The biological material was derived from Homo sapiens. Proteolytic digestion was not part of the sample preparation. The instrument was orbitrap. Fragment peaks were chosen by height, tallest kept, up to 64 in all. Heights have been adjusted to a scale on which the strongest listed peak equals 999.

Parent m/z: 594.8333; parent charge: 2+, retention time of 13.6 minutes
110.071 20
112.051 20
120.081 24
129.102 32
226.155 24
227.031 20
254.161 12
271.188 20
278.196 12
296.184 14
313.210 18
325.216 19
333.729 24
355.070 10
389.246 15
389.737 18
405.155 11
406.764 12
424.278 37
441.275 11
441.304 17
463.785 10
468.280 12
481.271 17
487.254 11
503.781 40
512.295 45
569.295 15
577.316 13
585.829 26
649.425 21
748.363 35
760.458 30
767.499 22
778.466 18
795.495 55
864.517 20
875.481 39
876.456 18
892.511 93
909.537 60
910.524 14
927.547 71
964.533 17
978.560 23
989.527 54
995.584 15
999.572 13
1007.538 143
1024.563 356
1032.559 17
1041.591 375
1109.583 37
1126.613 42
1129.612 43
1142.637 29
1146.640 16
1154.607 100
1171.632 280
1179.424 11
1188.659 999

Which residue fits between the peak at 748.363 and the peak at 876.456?
The gap equals 128.093 and corresponds to lysine (K), which has a residue mass of 128.095.

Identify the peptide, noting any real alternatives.
RRKPKENNF
Assignment confidence: 0.99
Alternatives: none in contention

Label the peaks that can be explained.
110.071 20 ?
112.051 20 ?
120.081 24 immonium F
129.102 32 ?
226.155 24 ?
227.031 20 ?
254.161 12 ?
271.188 20 ?
278.196 12 ?
296.184 14 b2-NH3
313.210 18 b2
325.216 19 b5-NH3++
333.729 24 b5++
355.070 10 ?
389.246 15 b6-H2O++
389.737 18 b6-NH3++
405.155 11 ?
406.764 12 ?
424.278 37 b3-NH3
441.275 11 ?
441.304 17 b3
463.785 10 ?
468.280 12 ?
481.271 17 ?
487.254 11 ?
503.781 40 b8-NH3++
512.295 45 b8++
569.295 15 ?
577.316 13 ?
585.829 26 p-H2O++
649.425 21 b5-NH3
748.363 35 y6
760.458 30 ?
767.499 22 a6
778.466 18 b6-NH3
795.495 55 b6
864.517 20 ?
875.481 39 ?
876.456 18 y7
892.511 93 b7-NH3
909.537 60 b7
910.524 14 ?
927.547 71 ?
964.533 17 ?
978.560 23 ?
989.527 54 ?
995.584 15 ?
999.572 13 ?
1007.538 143 ?
1024.563 356 ?
1032.559 17 y8
1041.591 375 ?
1109.583 37 ?
1126.613 42 ?
1129.612 43 ?
1142.637 29 ?
1146.640 16 ?
1154.607 100 ?
1171.632 280 ?
1179.424 11 ?
1188.659 999 p

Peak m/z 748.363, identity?
The identity of the m/z 748.363 peak is y6: the last 6 residues (PKENNF), charge 1+.